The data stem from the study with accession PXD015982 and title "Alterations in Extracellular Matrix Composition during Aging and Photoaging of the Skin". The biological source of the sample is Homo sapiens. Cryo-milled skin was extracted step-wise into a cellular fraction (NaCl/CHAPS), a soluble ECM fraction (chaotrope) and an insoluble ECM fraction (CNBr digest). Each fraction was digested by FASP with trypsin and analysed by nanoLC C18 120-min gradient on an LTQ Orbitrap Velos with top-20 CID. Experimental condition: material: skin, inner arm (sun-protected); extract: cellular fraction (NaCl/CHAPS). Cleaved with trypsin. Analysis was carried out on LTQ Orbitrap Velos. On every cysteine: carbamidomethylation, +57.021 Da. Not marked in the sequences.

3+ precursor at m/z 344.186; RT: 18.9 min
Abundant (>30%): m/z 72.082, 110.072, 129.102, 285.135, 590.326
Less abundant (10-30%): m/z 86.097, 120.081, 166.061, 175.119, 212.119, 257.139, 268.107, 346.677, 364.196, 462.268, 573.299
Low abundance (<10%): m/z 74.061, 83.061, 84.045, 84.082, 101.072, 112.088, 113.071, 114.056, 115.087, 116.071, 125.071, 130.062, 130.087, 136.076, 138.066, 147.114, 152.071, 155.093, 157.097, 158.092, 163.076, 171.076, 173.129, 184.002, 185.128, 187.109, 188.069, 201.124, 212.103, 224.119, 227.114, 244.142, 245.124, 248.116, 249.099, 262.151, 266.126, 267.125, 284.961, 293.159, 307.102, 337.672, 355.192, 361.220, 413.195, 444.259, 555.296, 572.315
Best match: GVFHQTVSR
Posterior probability: 99%
Modifications: none
Theoretical neutral mass: 1029.5356 Da
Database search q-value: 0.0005
From protein: Collagen alpha-1(VI) chain (COL6A1, P12109)
Protein positions: 1015-1023
Taxon: Homo sapiens
Precursor neutral mass: 1029.536 Da
Ions assigned: a2 at 129.102, imm(V) at 72.082, imm(H) at 110.072, int FH at 285.135, y5 at 590.326, y1 at 175.119, y4 at 462.268, imm(F) at 120.081, int FH-CO at 257.139, y6(2+) at 364.196, y5-NH3 at 573.299, y2 at 262.151, b2 at 157.097, y1-NH3 at 158.092, y5-H2O at 572.315, y2-NH3 at 245.124, int HQ at 266.126, y3 at 361.220, imm(Q) at 101.072, y4-H2O at 444.259, int FHQ at 413.195, imm(R-NH3) at 112.088, imm(Q-NH3) at 84.045, y6-H2O(2+) at 355.192, int VS at 187.109, int TV at 201.124, int TV-CO at 173.129, imm(T) at 74.061, y2-H2O at 244.142